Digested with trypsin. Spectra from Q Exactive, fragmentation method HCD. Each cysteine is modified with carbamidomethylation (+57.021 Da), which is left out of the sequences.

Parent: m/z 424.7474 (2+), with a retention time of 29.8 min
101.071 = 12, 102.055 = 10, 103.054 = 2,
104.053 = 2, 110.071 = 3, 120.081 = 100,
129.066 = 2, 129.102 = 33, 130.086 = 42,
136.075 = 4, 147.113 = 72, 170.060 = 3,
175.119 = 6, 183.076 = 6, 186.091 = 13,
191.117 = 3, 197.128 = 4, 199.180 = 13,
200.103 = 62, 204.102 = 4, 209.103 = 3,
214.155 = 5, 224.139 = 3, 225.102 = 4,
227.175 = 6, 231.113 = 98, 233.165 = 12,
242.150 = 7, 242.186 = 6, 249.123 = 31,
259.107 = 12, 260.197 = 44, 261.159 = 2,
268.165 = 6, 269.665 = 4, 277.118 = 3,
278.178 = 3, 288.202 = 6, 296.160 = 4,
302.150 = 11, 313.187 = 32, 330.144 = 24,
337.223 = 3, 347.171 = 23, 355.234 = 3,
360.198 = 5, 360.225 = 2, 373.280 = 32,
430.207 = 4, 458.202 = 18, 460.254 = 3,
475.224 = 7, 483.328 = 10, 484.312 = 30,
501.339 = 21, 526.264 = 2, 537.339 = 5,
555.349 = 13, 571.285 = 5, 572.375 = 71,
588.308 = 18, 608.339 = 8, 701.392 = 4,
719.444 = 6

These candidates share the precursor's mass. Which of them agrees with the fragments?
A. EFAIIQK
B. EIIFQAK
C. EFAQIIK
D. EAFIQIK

Answer: C

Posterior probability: 0.95
Peak annotations:
147.113	y1
260.197	y2
373.280	y3
501.339	y4
572.375	y5
719.444	y6
360.225	y6++
277.118	b2
129.102	y1-H2O
130.086	y1-NH3
242.186	y2-H2O
483.328	y4-H2O
484.312	y4-NH3
555.349	y5-NH3
278.178	y5-NH3++
259.107	b2-H2O
330.144	b3-H2O
458.202	b4-H2O
571.285	b5-H2O
102.055	a1
249.123	a2
199.180	internal-II-CO
200.103	internal-AQ
214.155	internal-QI-CO
227.175	internal-II
242.150	internal-QI
313.187	internal-AQI
347.171	internal-FAQ
355.234	internal-QII
460.254	internal-FAQI
101.071	imm(Q)
120.081	imm(F)